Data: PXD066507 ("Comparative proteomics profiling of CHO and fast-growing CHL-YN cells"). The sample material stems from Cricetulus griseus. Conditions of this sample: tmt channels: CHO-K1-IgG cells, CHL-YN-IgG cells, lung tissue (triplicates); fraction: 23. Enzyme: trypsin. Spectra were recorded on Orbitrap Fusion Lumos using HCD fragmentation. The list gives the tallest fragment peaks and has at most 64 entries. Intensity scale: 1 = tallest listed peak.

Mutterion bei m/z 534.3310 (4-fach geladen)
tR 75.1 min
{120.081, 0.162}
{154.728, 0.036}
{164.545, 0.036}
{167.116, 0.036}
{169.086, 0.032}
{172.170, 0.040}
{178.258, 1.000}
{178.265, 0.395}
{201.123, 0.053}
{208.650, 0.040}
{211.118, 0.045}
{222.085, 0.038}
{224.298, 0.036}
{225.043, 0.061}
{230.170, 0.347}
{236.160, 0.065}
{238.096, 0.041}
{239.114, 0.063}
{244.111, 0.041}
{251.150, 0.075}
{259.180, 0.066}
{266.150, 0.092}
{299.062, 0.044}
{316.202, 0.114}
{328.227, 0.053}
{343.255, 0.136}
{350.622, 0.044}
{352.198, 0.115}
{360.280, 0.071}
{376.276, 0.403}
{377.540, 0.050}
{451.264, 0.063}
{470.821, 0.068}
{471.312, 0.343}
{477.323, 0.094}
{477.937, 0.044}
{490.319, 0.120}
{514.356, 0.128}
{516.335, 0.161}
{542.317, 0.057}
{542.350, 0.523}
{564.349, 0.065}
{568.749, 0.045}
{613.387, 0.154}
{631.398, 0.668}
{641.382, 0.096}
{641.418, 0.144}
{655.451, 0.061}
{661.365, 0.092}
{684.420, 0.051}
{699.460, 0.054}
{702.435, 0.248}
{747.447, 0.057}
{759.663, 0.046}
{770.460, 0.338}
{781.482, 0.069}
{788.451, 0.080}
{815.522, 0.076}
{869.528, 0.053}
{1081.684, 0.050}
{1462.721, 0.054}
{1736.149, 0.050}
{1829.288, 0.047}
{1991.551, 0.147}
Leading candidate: [TMT6plex]-LQAVEVVITHLAPGTK[TMT6plex] (confidence 0.99)
Modified residues: a TMT 6/10/11-plex tag on the N-terminus and a TMT 6/10/11-plex tag on K16; Mass error: +1.0 ppm; Share of listed intensity explained: 54%; Backbone bonds with an ion: 12 of 15; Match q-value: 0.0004; Measured neutral mass: 2133.295 Da; Residues the ladder does not order: V7-I8, T9-H10, P13-G14
Ion assignments:
{120.081, 0.162} ?
{154.728, 0.036} ?
{164.545, 0.036} ?
{167.116, 0.036} ?
{169.086, 0.032} ?
{172.170, 0.040} ?
{178.258, 1.000} ?
{178.265, 0.395} ?
{201.123, 0.053} ?
{208.650, 0.040} ?
{211.118, 0.045} int TH-CO
{222.085, 0.038} ?
{224.298, 0.036} ?
{225.043, 0.061} ?
{230.170, 0.347} whole tag
{236.160, 0.065} ?
{238.096, 0.041} ?
{239.114, 0.063} int TH
{244.111, 0.041} ?
{251.150, 0.075} int HL
{259.180, 0.066} ?
{266.150, 0.092} ?
{299.062, 0.044} ?
{316.202, 0.114} y4 2+
{328.227, 0.053} ?
{343.255, 0.136} b1
{350.622, 0.044} ?
{352.198, 0.115} int ITH
{360.280, 0.071} ?
{376.276, 0.403} y1
{377.540, 0.050} ?
{451.264, 0.063} int VITH
{470.821, 0.068} ?
{471.312, 0.343} b2
{477.323, 0.094} y2
{477.937, 0.044} ?
{490.319, 0.120} ?
{514.356, 0.128} a3
{516.335, 0.161} y3-H2O
{542.317, 0.057} ?
{542.350, 0.523} b3
{564.349, 0.065} ?
{568.749, 0.045} ?
{613.387, 0.154} y4-H2O
{631.398, 0.668} y4
{641.382, 0.096} ?
{641.418, 0.144} b4
{655.451, 0.061} ?
{661.365, 0.092} ?
{684.420, 0.051} y5-H2O
{699.460, 0.054} ?
{702.435, 0.248} y5
{747.447, 0.057} y12 2+
{759.663, 0.046} ?
{770.460, 0.338} b5
{781.482, 0.069} ?
{788.451, 0.080} ?
{815.522, 0.076} y6
{869.528, 0.053} b6
{1081.684, 0.050} b8
{1462.721, 0.054} ?
{1736.149, 0.050} ?
{1829.288, 0.047} ?
{1991.551, 0.147} ?